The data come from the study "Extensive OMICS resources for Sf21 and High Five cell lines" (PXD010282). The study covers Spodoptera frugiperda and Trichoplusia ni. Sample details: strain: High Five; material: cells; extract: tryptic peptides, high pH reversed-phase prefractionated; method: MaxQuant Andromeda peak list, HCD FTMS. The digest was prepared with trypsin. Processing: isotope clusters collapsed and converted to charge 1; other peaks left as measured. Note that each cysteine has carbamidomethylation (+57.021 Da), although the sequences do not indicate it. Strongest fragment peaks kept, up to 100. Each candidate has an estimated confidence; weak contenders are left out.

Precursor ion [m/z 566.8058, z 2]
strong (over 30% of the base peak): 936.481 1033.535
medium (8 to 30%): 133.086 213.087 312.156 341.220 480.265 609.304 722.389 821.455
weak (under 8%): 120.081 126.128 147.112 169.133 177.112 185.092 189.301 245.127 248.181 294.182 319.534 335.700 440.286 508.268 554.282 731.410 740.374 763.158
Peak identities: 147.112 y1; 294.182 y2; 480.265 y3; 609.304 y4; 722.389 y5; 821.455 y6; 936.481 y7; 1033.535 y8; 312.156 b3; 508.268 y8-H2O++; 169.133 a2; 185.092 int(PD-CO); 213.087 int(PD); 554.282 int(PDVLE); 120.081 immonium F
Hits:
* VPDVLEWFK - 99%
Formula: C56H81N11O14 | Calculated monoisotopic mass: 1131.5964 Da | Mass error: +0.5 ppm | Share of listed intensity explained: 81% | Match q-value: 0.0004 | From protein: Ribosome assembly factor mrt4 (LOC113496324, A0A7E5VSL1) | Cleavage: one end was not made by the enzyme | Order taken from the database: none